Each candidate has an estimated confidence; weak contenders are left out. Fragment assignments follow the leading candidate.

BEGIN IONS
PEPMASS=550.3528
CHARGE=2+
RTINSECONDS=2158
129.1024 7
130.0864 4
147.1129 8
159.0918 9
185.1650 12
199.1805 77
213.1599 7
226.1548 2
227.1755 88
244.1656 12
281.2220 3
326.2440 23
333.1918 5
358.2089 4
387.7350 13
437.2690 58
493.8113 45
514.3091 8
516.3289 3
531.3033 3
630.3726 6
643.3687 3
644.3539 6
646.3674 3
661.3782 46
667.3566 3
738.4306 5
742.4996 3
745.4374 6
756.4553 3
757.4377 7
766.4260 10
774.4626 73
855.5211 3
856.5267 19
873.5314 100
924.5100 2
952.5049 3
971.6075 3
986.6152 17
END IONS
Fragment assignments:
m/z 147.1129: y_1 +K
m/z 244.1656: y_2 +P
m/z 358.2089: y_3 +N
m/z 514.3091: y_4 +R
m/z 661.3782: y_5 +F
m/z 774.4626: y_6 +I
m/z 387.7350: y_6++
m/z 873.5314: y_7 +V
m/z 437.2690: y_7++
m/z 986.6152: y_8 +L
m/z 493.8113: y_8++
m/z 227.1755: b_2 +IL
m/z 326.2440: b_3 +V
m/z 742.4996: b_6 +IFR
m/z 129.1024: y_1-H2O
m/z 130.0864: y_1-NH3
m/z 226.1548: y_2-H2O
m/z 644.3539: y_5-NH3
m/z 757.4377: y_6-NH3
m/z 199.1805: a_2
m/z 185.1650: int LV-CO
m/z 213.1599: int LV
m/z 516.3289: int VIFR
m/z 531.3033: int IFRN
Hits:
* ILVIFRNPK [0.99]
Modifications: none
Formula: C53H90N14O11
Theoretical neutral mass: 1098.6913 Da
Precursor error: -0.3 ppm
Share of listed intensity explained: 88%
Bonds covered: 8 of 8
Order not shown by the fragments: none

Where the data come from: The sample: run type: standard. Acquired with HCD fragmentation. Origin: chemical peptide synthesis.